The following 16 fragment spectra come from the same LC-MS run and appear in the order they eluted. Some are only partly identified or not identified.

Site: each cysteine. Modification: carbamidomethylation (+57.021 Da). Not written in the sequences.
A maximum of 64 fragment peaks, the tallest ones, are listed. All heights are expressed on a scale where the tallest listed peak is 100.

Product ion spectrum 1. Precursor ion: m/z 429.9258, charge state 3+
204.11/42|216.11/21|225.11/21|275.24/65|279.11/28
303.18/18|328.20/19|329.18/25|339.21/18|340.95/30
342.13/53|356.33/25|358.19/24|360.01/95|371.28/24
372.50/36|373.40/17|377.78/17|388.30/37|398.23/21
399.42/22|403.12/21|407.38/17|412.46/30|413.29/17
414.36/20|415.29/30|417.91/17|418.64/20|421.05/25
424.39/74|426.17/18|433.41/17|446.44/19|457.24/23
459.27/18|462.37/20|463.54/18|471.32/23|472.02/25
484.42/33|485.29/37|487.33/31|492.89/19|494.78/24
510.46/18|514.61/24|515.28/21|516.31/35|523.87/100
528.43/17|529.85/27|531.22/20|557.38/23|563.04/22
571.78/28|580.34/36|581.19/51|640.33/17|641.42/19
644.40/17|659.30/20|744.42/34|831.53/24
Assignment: KISQSEKVIAGK
P(correct): 99%
Calculated monoisotopic mass: 1286.7558 Da; Intensity explained: 26%; Source protein: Large ribosomal subunit protein eL19 (rpl-19, O02639); Position in protein: 187-198; Measured neutral mass: 1286.756 Da; Order not fixed by the main ion series: E6-K7, G11-K12
Identified fragments: {"y2": 204.11, "y3": 275.24, "y4": 388.30, "y5": 487.33, "y7": 744.42, "y7++": 372.50, "y8": 831.53, "y10++": 523.87, "y11++": 580.34, "b3": 329.18, "b4": 457.24, "b2-NH3": 225.11}

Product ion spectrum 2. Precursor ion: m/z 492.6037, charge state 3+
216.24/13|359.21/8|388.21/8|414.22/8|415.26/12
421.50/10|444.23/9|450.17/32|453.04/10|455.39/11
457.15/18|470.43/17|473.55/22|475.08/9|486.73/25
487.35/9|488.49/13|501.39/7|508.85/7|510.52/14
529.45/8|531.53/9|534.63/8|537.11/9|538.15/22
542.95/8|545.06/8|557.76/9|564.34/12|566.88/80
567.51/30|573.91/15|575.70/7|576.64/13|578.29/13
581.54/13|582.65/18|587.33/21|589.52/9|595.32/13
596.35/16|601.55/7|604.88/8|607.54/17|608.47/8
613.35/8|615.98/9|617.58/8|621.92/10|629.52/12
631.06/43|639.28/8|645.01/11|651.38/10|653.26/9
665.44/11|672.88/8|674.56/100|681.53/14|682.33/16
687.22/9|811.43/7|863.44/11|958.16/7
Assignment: GASKLRPLDYAER
P(correct): 98%
Calculated monoisotopic mass: 1474.7892 Da; Intensity explained: 40%; Source protein: Large ribosomal subunit protein uL2 (rpl-8, Q9XVF7); Position in protein: 25-37; Measured neutral mass: 1474.789 Da; Order not fixed by the main ion series: G1-A2, P7-L8, Y10-E12
Identified fragments: {"y4": 538.15, "y5": 653.26, "y7": 863.44, "y8++": 510.52, "y9++": 566.88, "y10++": 631.06, "y11++": 674.56, "y11+++": 450.17, "b5": 457.15, "b6": 613.35, "b12++": 651.38, "y8-H2O++": 501.39, "prec-H2O+++": 486.73}

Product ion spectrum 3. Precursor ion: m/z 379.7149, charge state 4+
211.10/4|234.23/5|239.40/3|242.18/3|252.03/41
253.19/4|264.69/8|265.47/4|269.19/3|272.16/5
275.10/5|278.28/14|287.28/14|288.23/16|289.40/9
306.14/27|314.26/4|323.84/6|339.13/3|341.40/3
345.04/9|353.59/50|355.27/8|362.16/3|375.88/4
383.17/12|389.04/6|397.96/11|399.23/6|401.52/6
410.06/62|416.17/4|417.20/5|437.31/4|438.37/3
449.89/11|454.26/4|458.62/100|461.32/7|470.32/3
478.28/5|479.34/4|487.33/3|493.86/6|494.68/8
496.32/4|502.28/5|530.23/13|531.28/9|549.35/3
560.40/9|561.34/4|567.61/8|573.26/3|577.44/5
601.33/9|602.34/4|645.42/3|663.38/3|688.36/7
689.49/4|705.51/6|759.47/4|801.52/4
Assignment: GGHMFAPLKVFRR
P(correct): 98%
Calculated monoisotopic mass: 1514.8293 Da; Intensity explained: 56%; Source protein: Large ribosomal subunit protein uL4 (rpl-4, O02056); Position in protein: 97-109; Measured neutral mass: 1514.830 Da; Order not fixed by the main ion series: G1-H3, F11-R13
Identified fragments: {"y3": 478.28, "y4": 577.44, "y5": 705.51, "y5++": 353.59, "y6++": 410.06, "y7++": 458.62, "y7+++": 306.14, "y9++": 567.61, "b3": 252.03, "b4": 383.17, "b5": 530.23, "b6": 601.33, "y4-NH3": 560.40, "y4-NH3 M+1": 561.34, "b6 M+1": 602.34}

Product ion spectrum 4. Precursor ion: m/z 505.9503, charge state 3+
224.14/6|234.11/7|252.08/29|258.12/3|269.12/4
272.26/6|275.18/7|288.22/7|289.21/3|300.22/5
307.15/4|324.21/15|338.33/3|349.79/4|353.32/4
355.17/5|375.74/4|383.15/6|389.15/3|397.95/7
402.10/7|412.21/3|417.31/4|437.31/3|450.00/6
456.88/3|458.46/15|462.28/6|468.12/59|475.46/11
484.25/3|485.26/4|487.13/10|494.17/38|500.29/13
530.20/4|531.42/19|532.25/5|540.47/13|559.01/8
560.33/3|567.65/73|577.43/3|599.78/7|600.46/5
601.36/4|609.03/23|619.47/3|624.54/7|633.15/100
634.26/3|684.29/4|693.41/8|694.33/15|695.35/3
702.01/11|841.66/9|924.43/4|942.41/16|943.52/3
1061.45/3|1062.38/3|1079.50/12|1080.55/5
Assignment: GGHMFAPLKVFRR
P(correct): 98%
Calculated monoisotopic mass: 1514.8293 Da; Intensity explained: 53%; Source protein: Large ribosomal subunit protein uL4 (rpl-4, O02056); Position in protein: 97-109; Measured neutral mass: 1514.829 Da; Order not fixed by the main ion series: L8-K9, V10-R13
Identified fragments: {"y4": 577.43, "y7++": 458.46, "y8++": 494.17, "y9++": 567.65, "y10++": 633.15, "y11+++": 468.12, "y12+++": 487.13, "b3": 252.08, "b4": 383.15, "b5": 530.20, "b7++": 349.79, "y4-NH3": 560.33, "b3-H2O": 234.11, "a3": 224.14, "prec-H2O+++": 500.29}

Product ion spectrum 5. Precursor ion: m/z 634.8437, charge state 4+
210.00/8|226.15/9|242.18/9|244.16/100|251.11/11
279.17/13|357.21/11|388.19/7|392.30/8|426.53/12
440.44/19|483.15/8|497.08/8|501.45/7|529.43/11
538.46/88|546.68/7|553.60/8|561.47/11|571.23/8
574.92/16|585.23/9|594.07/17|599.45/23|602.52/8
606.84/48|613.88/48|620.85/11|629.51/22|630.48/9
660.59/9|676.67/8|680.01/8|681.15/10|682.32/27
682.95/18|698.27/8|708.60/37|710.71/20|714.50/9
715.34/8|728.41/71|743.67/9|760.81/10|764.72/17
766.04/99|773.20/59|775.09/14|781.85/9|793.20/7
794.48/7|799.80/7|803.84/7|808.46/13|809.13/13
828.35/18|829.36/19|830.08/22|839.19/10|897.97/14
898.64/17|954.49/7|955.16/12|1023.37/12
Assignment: IKLHHLHLEGATPWTAEGVRDR
P(correct): 98%
Calculated monoisotopic mass: 2535.3459 Da; Intensity explained: 38%; Source protein: Acetyl-CoA hydrolase (acer-1, Q18599); Position in protein: 84-105; Measured neutral mass: 2535.346 Da; Order not fixed by the main ion series: I1-K2, A11-T12, P13-E17, G18-R22
Identified fragments: {"y5": 602.52, "y10++": 594.07, "y12++": 680.01, "y13++": 708.60, "y14++": 773.20, "y15++": 829.36, "y15+++": 553.60, "y16++": 897.97, "y17++": 954.49, "y18++": 1023.37, "y19+++": 728.41, "y20+++": 766.04, "b2": 242.18, "b5": 629.51, "b7++": 440.44, "b8++": 497.08, "b9++": 561.47, "a6 or y6-NH3": 714.50, "b14-H2O++ or y21+++": 808.46, "b5 M+1": 630.48}

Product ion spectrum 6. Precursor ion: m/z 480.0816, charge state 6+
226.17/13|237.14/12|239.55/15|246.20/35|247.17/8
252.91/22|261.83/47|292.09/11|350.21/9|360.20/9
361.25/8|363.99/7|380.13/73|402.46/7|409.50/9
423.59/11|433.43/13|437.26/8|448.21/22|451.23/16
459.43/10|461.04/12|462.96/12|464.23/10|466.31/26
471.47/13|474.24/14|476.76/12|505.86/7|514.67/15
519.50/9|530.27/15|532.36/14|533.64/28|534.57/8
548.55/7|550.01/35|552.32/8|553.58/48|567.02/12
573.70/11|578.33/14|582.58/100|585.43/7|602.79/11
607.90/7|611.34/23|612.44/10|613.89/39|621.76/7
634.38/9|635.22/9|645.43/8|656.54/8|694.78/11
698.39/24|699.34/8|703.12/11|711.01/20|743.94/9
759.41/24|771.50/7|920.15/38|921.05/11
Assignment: IVHTVPVYKPTVHDWYNKSYSDAR
P(correct): 99%
Calculated monoisotopic mass: 2874.4453 Da; Intensity explained: 25%; Source protein: Uncharacterized protein (C46G7.2, O02141); Position in protein: 99-122; Measured neutral mass: 2874.446 Da; Order not fixed by the main ion series: I1-H3, V5-K9, P10-V12, H13-D14, W15-K18, S21-D22, A23-R24
Identified fragments: {"y2": 246.20, "y4": 448.21, "y5": 611.34, "y6": 698.39, "y10++": 645.43, "y12++": 771.50, "y15++": 920.15, "y15+++": 613.89, "b3": 350.21, "b4": 451.23, "b4++": 226.17, "b9++": 519.50, "b5-H2O": 532.36, "y5 M+1": 612.44, "y6 M+1": 699.34}

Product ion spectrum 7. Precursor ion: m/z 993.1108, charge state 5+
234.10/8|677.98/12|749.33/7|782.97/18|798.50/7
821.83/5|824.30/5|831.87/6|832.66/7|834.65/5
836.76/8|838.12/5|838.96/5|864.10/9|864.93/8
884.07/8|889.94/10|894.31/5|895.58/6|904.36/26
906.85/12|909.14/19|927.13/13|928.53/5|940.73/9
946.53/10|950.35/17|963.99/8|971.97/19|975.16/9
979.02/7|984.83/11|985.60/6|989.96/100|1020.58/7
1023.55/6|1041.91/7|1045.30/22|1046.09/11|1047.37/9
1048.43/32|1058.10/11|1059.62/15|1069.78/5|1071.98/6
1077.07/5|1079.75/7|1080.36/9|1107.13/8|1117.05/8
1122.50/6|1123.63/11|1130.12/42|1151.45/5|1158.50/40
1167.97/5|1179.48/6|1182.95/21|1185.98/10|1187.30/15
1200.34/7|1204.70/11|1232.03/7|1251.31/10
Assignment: no reliable match
Measured neutral mass: 4960.518 Da

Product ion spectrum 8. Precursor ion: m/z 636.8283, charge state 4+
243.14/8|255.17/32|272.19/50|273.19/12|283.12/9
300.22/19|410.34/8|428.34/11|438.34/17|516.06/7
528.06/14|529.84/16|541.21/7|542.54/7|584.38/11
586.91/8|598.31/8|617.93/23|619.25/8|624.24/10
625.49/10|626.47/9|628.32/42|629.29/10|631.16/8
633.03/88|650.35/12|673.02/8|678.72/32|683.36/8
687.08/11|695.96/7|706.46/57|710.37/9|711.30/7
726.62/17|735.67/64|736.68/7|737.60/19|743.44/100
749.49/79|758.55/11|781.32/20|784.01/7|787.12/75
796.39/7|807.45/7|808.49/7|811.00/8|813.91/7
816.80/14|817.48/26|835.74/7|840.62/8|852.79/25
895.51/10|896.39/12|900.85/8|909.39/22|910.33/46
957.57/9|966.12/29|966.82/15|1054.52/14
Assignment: WLEGKLNAYNTSLFTRPDYQK
P(correct): 99%
Calculated monoisotopic mass: 2543.2809 Da; Intensity explained: 46%; Source protein: Uncharacterized protein (C18B2.3, Q18074); Position in protein: 138-158; Measured neutral mass: 2543.284 Da; Order not fixed by the main ion series: G4-K5, F14-R16, P17-D18, Y19-K21
Identified fragments: {"y3": 438.34, "y5": 650.35, "y8": 1054.52, "y8++": 528.06, "y9++": 584.38, "y10++": 628.32, "y11++": 678.72, "y12++": 735.67, "y13++": 816.80, "y14++": 852.79, "y15++": 909.39, "y16++": 966.12, "y18+++": 706.46, "y19+++": 749.49, "y20+++": 787.12, "b2": 300.22, "b6-NH3": 710.37, "b8-NH3": 895.51, "a2": 272.19}

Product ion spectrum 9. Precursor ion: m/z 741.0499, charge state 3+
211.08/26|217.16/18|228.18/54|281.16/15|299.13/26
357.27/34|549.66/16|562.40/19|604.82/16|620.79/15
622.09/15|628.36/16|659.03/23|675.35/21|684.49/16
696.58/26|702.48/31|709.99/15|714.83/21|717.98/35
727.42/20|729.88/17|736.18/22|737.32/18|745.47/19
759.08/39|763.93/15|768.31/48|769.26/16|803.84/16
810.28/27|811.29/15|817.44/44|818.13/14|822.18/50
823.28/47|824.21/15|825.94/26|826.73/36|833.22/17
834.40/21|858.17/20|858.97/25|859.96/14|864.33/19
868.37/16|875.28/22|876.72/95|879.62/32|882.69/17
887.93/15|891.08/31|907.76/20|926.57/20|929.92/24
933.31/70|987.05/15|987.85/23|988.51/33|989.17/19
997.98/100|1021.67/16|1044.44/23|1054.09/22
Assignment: VQELTDTNEGLFAKIASQEK
P(correct): 98%
Calculated monoisotopic mass: 2220.1274 Da; Intensity explained: 33%; Source protein: Myosin-3 (myo-3, P12844); Position in protein: 1410-1429; Measured neutral mass: 2220.128 Da; Order not fixed by the main ion series: V1-Q2, N8-L11, F12-A13, A16-K20
Identified fragments: {"y5": 562.40, "y6": 675.35, "y9": 1021.67, "y13++": 717.98, "y14++": 768.31, "y15++": 825.94, "y16++": 876.72, "y17++": 933.31, "y18++": 997.98, "b2": 228.18, "b3": 357.27, "b13++": 709.99, "b2-NH3": 211.08}

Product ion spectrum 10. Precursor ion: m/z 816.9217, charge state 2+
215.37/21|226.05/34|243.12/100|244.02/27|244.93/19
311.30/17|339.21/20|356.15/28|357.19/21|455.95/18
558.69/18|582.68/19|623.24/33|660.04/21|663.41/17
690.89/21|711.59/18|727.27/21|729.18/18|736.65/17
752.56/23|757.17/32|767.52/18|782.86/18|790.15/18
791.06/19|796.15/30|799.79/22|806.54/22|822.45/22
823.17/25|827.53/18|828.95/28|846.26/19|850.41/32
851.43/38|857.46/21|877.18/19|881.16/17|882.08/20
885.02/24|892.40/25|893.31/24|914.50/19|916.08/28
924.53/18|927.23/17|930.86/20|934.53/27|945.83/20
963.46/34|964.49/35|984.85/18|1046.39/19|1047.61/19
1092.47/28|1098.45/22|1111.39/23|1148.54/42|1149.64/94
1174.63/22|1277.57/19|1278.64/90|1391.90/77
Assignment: NQLEGQINLYDAVR
P(correct): 90%
Calculated monoisotopic mass: 1631.8267 Da; Intensity explained: 20%; Source protein: Bifunctional glyoxylate cycle protein (icl-1, Q10663); Position in protein: 562-575; Measured neutral mass: 1631.829 Da; Order not fixed by the main ion series: N1-Q2, G5-Q6, N8-L9, Y10-R14
Identified fragments: {"y5": 623.24, "y7": 850.41, "y8": 963.46, "y10": 1148.54, "y11": 1277.57, "b2": 243.12, "b3": 356.15, "b2-NH3": 226.05, "b3-NH3": 339.21}

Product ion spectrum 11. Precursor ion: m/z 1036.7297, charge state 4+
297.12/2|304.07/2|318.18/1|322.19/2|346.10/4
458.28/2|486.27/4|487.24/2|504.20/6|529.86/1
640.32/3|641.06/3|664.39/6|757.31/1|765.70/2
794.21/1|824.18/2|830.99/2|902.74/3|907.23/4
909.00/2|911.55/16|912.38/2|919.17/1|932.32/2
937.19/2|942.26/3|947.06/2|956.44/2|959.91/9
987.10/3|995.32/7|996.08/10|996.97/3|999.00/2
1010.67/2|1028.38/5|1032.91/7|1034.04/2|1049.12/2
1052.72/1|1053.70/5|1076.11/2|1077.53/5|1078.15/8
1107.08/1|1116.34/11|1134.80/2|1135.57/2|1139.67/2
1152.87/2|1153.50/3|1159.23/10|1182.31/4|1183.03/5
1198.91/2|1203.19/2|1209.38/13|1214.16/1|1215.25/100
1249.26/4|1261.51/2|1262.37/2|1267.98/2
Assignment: [Gln->pyro-Glu]-QAYGTPAQDSNYNNNQQYDAPAYGPSFIQRPRPFER
P(correct): 90%
Calculated monoisotopic mass: 4142.8896 Da; Intensity explained: 14%; Source protein: Secreted protein (perm-2, O44145); Position in protein: 96-131; Measured neutral mass: 4142.890 Da; Order not fixed by the main ion series: Q1-Y3, G4-T5, P6-N11, Y12-A20, P21-F34, E35-R36
Identified fragments: {"y2": 304.07, "y16++": 959.91, "b3": 346.10, "b5": 504.20, "b11": 1116.34, "b5-H2O": 486.27, "b12-H2O": 1261.51, "b21-H2O++": 1153.50, "b5-H2O M+1": 487.24, "b12-H2O M+1": 1262.37}

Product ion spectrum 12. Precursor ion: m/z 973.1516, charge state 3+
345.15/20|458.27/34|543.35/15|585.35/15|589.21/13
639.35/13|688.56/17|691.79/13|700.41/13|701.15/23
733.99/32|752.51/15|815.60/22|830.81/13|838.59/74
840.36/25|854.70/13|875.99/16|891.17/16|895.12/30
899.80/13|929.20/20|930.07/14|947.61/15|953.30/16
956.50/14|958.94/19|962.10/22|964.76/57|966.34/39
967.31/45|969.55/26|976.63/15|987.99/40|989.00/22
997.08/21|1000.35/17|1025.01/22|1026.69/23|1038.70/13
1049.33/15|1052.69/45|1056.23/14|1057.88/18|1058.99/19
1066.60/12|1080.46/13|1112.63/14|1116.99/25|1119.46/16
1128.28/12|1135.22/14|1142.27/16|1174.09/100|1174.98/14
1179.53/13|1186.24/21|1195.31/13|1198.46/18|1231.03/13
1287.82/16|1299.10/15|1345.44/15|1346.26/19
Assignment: INDDINEEWIGDQSRFAVDGLKVQR
P(correct): 99%
Calculated monoisotopic mass: 2916.4366 Da; Intensity explained: 31%; Source protein: NADH-ubiquinone oxidoreductase 75 kDa subunit, mitochondrial (nuo-5, Q9N4Y8); Position in protein: 280-304; Measured neutral mass: 2916.433 Da; Order not fixed by the main ion series: I1-D4, G11-D12, S14-D19, G20-R25
Identified fragments: {"y6": 700.41, "y12++": 688.56, "y13++": 752.51, "y15++": 838.59, "y16++": 895.12, "y17++": 987.99, "y18++": 1052.69, "y19++": 1116.99, "y20++": 1174.09, "y21++": 1231.03, "b4": 458.27, "y7 or b14++": 815.60}

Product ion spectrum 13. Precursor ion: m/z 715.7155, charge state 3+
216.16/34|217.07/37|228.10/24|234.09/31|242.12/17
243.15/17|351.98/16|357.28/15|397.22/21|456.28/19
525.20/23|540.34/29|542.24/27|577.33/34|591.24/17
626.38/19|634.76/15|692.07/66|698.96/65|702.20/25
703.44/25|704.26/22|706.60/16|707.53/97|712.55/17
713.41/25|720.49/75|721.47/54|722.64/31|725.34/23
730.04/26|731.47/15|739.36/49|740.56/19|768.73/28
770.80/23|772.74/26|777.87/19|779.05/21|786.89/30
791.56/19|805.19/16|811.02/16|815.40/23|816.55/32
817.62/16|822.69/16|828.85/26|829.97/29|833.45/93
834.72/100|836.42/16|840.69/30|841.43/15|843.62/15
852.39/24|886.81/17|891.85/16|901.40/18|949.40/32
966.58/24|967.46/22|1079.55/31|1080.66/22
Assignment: NKNVTYLPGNQQTLLNLQS
P(correct): 70%
Other contenders: something else (30%)
Measured neutral mass: 2144.125 Da
Identified fragments: {"y2": 234.09, "b3": 357.28, "b4": 456.28, "b6": 720.49, "b7": 833.45, "b13++": 730.04, "b14++": 786.89, "b5-NH3": 540.34, "b6-NH3": 703.44, "b7-H2O": 815.40}

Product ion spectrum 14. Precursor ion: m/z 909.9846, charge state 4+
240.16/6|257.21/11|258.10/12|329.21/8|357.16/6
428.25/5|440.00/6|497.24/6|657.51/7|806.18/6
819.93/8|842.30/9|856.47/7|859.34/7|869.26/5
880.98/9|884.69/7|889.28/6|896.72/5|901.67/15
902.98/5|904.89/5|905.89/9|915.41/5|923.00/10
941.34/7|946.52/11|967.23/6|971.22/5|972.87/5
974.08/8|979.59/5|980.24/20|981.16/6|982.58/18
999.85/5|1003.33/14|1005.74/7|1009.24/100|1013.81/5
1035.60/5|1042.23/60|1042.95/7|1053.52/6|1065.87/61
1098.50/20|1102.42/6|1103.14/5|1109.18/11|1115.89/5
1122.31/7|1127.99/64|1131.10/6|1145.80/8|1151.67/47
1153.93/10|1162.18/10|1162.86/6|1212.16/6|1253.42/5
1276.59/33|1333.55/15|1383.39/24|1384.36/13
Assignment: NAAGEAVSTATIEVQGKEVILQDSLQPQSLDRIR
P(correct): 95%
Calculated monoisotopic mass: 3635.9119 Da; Intensity explained: 51%; Source protein: Kettin homolog (ketn-1, V6CLP5); Position in protein: 3261-3294; Measured neutral mass: 3635.909 Da; Order not fixed by the main ion series: N1-A2, G4-E5, A6-V7, T11-I12, E13-V14, G16-K17, E18-R34
Identified fragments: {"y17++": 1005.74, "y19++": 1098.50, "y20++": 1162.18, "y22++": 1276.59, "y24++": 1383.39, "y25+++": 946.52, "y26+++": 980.24, "y27+++": 1009.24, "y29+++": 1065.87, "y31+++": 1127.99, "y32+++": 1151.67, "b3": 257.21, "b3-NH3": 240.16, "b6-NH3": 497.24, "prec-H2O++++": 905.89}

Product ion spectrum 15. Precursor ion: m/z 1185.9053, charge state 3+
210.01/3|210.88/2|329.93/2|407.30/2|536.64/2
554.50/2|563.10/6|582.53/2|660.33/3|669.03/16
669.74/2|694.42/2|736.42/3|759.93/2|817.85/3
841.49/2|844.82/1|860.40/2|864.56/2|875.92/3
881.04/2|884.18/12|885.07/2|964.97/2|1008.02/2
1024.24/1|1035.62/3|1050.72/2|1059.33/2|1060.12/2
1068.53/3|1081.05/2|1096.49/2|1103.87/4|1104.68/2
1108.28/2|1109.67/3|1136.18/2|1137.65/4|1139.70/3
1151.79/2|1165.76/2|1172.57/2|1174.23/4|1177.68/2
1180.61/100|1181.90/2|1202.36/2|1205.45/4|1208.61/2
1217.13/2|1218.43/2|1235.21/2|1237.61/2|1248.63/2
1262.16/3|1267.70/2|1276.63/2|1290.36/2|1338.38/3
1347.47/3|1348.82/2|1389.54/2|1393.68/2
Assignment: QRPREEQAEPDGEEDALNAAAMLGIQAEEFLK
P(correct): 90%
Calculated monoisotopic mass: 3554.6947 Da; Intensity explained: 16%; Source protein: Myosin-3 (myo-3, P12844); Position in protein: 369-400; Measured neutral mass: 3554.694 Da; Order not fixed by the main ion series: Q1-D11, G12-D15, A16-A19, M22-G24, I25-Q26, A27-K32
Identified fragments: {"y6": 736.42, "b11++": 669.03, "b15++": 884.18, "b19++": 1068.53, "b20++": 1103.87, "b21++": 1139.70, "b24++": 1290.36}

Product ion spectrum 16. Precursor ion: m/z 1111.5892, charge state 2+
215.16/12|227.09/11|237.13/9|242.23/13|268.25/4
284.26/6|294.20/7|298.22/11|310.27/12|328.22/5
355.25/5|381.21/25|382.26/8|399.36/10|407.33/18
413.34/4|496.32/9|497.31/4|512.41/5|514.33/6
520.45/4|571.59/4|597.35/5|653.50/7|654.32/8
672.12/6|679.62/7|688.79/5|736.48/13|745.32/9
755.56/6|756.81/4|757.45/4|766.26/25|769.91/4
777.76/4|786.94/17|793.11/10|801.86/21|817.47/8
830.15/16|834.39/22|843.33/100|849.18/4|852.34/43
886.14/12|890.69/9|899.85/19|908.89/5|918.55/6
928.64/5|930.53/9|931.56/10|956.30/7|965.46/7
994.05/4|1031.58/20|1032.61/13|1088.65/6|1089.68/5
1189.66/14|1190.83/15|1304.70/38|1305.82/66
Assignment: none found
Measured neutral mass: 2221.164 Da

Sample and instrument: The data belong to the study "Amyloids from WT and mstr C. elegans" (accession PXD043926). Origin (species): Caenorhabditis elegans. Experimental condition: strain: N2; genotype: wild type; material: whole worms; time: young adult; extract: amyloid enrichment (water-recovered, NaCl-precipitated insoluble fraction). The protease used was trypsin. These are HCD spectra acquired on Orbitrap Fusion Lumos. MS2 resolution: low (0.5 m/z tolerance).